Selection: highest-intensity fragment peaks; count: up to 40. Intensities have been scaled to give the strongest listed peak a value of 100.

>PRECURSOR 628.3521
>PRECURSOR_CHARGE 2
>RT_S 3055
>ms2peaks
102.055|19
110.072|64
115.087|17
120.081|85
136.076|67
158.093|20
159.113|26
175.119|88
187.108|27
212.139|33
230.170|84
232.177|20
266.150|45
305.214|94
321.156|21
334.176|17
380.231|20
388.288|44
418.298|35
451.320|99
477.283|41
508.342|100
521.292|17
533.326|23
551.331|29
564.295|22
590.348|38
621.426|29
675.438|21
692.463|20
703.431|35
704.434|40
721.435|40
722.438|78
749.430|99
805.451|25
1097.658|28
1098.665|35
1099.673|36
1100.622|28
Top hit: (tmtpro)-SDGIAGLYR
Probability correct: 99%
Mods: a TMTpro tag on the N-terminus
Elemental formula: C49[13C]7H91N13[15N]2O17
Calculated mass: 1254.6893 Da
Precursor mass error: +0.3 ppm
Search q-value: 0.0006
Order not fixed by the main ion series: S1-D2, I4-G6, L7-Y8
Ion assignments:
| m/z | ion |
|---|---|
| 136.076 | Y immonium |
| 158.093 | y(1)-NH3 |
| 175.119 | y(1) |
| 305.214 | tag ion |
| 321.156 | y(2)-NH3 |
| 334.176 | internal GLY |
| 564.295 | b(3) |
| 749.430 | y(7) |
| 805.451 | b(6) |

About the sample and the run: The specimen is from Arabidopsis thaliana. Nine-day-old seedlings were lysed in SDT buffer, digested with trypsin by FASP, and 100 µg peptides per sample were TMT-labelled. The pooled peptides were fractionated and analysed by LC-MS/MS on a Q Exactive HF. Recorded for this sample: material: seedlings; medium: MS solid medium. Digestion: trypsin. MS instrument: Q Exactive HF | fragmentation: HCD.